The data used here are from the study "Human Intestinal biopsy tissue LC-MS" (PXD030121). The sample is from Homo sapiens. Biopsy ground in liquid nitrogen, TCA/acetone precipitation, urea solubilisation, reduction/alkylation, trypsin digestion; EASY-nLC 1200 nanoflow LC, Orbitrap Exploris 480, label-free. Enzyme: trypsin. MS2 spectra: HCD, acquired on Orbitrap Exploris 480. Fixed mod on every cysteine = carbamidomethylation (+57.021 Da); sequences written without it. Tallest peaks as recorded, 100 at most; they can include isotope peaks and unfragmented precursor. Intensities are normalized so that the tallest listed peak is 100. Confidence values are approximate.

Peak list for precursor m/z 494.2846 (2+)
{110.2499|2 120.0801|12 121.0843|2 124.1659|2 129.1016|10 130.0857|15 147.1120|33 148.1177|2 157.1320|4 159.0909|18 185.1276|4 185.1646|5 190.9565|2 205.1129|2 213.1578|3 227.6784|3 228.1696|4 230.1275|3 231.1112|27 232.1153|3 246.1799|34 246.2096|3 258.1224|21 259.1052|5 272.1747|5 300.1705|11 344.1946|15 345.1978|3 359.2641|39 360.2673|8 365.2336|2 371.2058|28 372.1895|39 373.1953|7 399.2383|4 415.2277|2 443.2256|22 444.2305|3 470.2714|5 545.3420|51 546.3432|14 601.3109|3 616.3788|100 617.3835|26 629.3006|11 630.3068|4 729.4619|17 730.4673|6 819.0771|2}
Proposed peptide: (pyro)-EFIAWLVK
ID confidence: fair
Marked peaks: 616.3788 is y5; 545.3420 is y4; 372.1895 is b3; 359.2641 is y3; 246.1799 is y2; 147.1120 is y1; 371.2058 is IAW internal; 231.1112 is a2; 617.3835 is y5 13C; 443.2256 is b4; 258.1224 is AW internal; 159.0909 is immonium W; 729.4619 is y6; 130.0857 is y1-17; 344.1946 is a3; 546.3432 is y4 13C; 120.0801 is immonium F; 300.1705 is WL internal; 629.3006 is b5; 129.1016 is y1-18; 360.2673 is y3 13C; 373.1953 is b3 13C; 730.4673 is y6 13C; 259.1052 is b2; 470.2714 is AWLV internal; 185.1646 is LV-28 internal; 272.1747 is WL-28 internal; 399.2383 is WLV internal; 630.3068 is b5 13C; 228.1696 is y2-18; 157.1320 is IA-28 internal; 185.1276 is IA internal; 230.1275 is AW-28 internal; 232.1153 is a2 13C; 444.2305 is b4 13C; 601.3109 is a5; 213.1578 is LV internal; 345.1978 is a3 13C; 121.0843 is immonium F 13C; 365.2336 is y6^2